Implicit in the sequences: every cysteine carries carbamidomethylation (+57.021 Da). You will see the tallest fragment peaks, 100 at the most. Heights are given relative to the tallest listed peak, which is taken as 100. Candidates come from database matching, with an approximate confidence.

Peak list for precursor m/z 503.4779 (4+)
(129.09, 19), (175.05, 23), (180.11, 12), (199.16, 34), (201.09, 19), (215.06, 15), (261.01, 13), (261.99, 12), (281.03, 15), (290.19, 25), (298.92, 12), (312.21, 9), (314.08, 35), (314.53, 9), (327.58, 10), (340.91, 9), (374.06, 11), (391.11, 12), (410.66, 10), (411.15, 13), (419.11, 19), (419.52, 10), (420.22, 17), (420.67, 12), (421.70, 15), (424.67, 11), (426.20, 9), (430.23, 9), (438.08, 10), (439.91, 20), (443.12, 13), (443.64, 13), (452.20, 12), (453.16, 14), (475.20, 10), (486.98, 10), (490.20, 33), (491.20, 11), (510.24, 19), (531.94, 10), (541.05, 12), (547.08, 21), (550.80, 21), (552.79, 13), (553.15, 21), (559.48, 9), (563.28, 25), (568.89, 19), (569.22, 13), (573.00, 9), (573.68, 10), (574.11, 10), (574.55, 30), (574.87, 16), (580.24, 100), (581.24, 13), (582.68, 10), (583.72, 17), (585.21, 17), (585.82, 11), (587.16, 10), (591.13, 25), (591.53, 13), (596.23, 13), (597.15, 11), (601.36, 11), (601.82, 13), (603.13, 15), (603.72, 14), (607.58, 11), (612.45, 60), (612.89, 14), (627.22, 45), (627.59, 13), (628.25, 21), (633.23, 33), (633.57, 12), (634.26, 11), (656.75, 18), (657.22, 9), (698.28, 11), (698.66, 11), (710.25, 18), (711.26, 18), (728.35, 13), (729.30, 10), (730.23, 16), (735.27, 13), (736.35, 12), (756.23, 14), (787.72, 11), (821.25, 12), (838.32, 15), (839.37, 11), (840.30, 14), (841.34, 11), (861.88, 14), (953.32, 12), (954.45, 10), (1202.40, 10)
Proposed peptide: ILM(+15.99)DKETFDQM(+15.99)HAEDR [secure]
Modifications: oxidation on M3 and oxidation on M11; Precursor error: +0.1 ppm; Share of listed intensity explained: 21%; Cleavages seen: 8 of 15; Protein match: Transaldolase (tal, Q119R0); Position in protein: 280-295; Organism: Trichodesmium erythraeum
Ion assignments: 175.05 = y1 | 199.16 = a2 | 290.19 = y2 | 314.08 = y5++ | 374.06 = b3 | 419.11 = y3 | 490.20 = y4 | 491.20 = y4 13C | 574.55 = b14+++ | 582.68 = y9++ | 627.22 = y5 | 633.23 = y10++ | 728.35 = b6-H2O | 756.23 = y6-H2O

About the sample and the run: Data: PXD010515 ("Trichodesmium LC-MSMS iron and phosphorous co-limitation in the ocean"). The sample material stems from Trichodesmium erythraeum IMS101. Sample conditions: strain: IMS101. enzyme=trypsin. Instrument used: Orbitrap Fusion. Fragment m/z values are accurate only to about 0.5.